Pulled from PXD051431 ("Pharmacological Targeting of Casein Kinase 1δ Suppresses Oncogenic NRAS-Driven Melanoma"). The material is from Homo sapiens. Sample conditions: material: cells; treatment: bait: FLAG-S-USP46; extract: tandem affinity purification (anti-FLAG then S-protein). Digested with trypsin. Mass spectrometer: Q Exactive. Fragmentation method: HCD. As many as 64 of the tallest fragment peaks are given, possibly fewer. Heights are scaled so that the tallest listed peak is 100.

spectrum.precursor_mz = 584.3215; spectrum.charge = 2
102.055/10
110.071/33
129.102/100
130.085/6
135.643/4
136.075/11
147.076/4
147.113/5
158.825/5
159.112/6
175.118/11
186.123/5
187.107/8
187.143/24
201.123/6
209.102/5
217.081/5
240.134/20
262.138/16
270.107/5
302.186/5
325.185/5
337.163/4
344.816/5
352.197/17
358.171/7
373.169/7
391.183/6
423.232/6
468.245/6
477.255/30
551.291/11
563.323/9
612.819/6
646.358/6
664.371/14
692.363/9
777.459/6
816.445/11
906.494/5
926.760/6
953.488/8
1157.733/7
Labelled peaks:
- 262.138: y2
- 391.183: y3
- 816.445: y7
- 953.488: y8
- 477.255: y8^2+
- 352.197: b3
- 423.232: b4
- 551.291: b5
- 664.371: b6
- 777.459: b7
- 906.494: b8
- 373.169: y3-H2O
- 468.245: y8-H2O^2+
- 646.358: b6-H2O
- 187.143: a2
- 209.102: int HA
- 102.055: imm. E
- 110.071: imm. H
What it could be:
1) TLHAQIIEKD 99%
Molecular formula: C51H86N14O17 | Calculated mass: 1166.6295 Da | Precursor error: -0.9 ppm | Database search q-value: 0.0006 | Protein: Angiomotin (AMOT, Q4VCS5) | Residues: 750-759 | Observed mass: 1166.628 Da | Peptide ends: one end was not made by the enzyme | Order not shown by the fragments: T1-L2, K9-D10